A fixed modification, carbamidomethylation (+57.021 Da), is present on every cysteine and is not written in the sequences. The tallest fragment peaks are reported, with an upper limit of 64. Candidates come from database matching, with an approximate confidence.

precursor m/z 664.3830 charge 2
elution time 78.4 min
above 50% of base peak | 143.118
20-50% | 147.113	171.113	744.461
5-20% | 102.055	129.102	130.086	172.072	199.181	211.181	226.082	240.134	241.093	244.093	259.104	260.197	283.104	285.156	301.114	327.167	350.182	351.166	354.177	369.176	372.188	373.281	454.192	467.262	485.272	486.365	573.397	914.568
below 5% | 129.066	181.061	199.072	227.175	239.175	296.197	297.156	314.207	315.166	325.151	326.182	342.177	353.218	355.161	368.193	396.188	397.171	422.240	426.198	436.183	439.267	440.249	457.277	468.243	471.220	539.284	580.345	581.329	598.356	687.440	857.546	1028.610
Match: GIENGIGNSILIK
How sure: almost certain
Could also be: nothing close
Explained intensity: 74%; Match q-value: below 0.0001; Protein: Enolase (eno, O69174); Position in protein: 331-343; Protein's organism: Staphylococcus aureus; Precursor neutral mass: 1326.751 Da; Order taken from the database: G1-I2
Fragment ions:
102.055 → Imm-E
129.102 → y1-H2O+
130.086 → y1-NH3+
143.118 → a2+
147.113 → y1+
171.113 → b2+
172.072 → internal-NG
199.181 → internal-IL-CO
226.082 → internal-EN-H2O
227.175 → internal-IL
241.093 → internal-GNS-H2O
244.093 → internal-EN
259.104 → internal-GNS
260.197 → y2+
283.104 → internal-ENG-H2O
285.156 → internal-NGI
296.197 → internal-SIL-H2O
297.156 → internal-NSI-H2O
301.114 → internal-ENG
314.207 → internal-SIL
315.166 → internal-NSI
342.177 → internal-NGIG
372.188 → internal-IGNS
373.281 → y3+
396.188 → b4-H2O+
397.171 → b4-NH3+
454.192 → b5-NH3+
471.220 → b5+
486.365 → y4+
573.397 → y5+
687.440 → y6+
744.461 → y7+
857.546 → y8+
914.568 → y9+
1028.610 → y10+

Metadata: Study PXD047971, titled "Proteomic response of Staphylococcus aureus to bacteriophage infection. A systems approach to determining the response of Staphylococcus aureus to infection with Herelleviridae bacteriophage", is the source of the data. organism=Staphylococcus aureus. Sample conditions: strain: SA191REV (sequence type 239); material: cells; medium: LB. Digestion was done with trypsin. Data were collected on Q Exactive HF.